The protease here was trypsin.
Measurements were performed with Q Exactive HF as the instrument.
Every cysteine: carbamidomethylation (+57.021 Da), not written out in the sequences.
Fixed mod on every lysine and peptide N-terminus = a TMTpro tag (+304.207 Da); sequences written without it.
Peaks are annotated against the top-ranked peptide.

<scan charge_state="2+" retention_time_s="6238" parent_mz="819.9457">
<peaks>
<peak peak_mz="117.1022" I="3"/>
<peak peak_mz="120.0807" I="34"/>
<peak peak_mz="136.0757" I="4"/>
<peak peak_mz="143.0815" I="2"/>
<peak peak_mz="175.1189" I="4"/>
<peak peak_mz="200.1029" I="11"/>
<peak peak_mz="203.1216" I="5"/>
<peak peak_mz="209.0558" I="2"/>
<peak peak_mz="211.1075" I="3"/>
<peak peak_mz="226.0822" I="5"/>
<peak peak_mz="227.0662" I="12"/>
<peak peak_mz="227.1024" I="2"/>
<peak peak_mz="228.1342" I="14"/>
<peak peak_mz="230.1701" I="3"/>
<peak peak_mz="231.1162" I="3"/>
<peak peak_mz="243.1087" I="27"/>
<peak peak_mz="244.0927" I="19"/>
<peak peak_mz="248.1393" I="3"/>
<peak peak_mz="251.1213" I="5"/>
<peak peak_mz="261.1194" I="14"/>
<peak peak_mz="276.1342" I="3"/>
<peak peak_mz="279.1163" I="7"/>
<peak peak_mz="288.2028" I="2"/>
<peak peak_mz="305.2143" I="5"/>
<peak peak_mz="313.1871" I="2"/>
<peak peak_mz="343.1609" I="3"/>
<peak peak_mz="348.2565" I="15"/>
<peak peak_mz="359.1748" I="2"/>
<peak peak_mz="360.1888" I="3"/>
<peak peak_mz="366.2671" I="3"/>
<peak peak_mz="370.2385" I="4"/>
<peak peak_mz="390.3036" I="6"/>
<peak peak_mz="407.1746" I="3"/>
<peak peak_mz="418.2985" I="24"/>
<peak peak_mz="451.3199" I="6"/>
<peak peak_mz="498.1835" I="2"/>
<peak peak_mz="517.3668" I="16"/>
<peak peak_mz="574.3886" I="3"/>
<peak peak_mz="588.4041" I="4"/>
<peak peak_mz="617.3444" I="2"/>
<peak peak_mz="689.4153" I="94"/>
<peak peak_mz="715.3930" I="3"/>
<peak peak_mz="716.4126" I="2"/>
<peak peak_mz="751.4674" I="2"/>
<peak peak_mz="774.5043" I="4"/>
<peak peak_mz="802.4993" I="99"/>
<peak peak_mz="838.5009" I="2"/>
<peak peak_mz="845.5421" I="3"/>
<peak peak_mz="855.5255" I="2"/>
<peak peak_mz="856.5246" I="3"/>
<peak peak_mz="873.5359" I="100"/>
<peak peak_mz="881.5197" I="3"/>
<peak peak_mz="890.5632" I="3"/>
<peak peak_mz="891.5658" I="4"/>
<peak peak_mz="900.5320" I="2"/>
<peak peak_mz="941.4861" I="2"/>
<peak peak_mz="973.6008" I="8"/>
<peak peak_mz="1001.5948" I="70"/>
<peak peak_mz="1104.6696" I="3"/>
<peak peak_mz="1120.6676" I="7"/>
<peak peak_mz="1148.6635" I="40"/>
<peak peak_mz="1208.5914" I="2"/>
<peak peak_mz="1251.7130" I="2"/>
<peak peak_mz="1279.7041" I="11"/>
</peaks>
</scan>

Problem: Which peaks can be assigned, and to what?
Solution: 261.1194: y2 +QN | 360.1888: y3 +V | 418.2985: b1 +I | 517.3668: b2 +V | 574.3886: b3 +G | 689.4153: b4 +D | 802.4993: b5 +L | 873.5359: b6 +A | 1001.5948: b7 +Q | 1148.6635: b8 +F | 1279.7041: b9 +M | 243.1087: y2-H2O | 244.0927: y2-NH3 | 343.1609: y3-NH3 | 855.5255: b6-H2O | 390.3036: a1 | 774.5043: a5 | 845.5421: a6 | 973.6008: a7 | 1120.6676: a8 | 1251.7130: a9 | 200.1029: AQ internal | 203.1216: MV-CO internal | 228.1342: VQ internal | 231.1162: MV internal | 248.1393: QF-CO internal | 251.1213: FM-CO internal | 276.1342: QF internal | 279.1163: FM internal | 313.1871: LAQ internal | 359.1748: MVQ internal | 407.1746: QFM internal | 120.0807: imm. F | 305.2143: intact tag

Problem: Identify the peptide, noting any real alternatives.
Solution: IVGDLAQFMVQN (0.99)

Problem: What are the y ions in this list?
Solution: y2 and y3.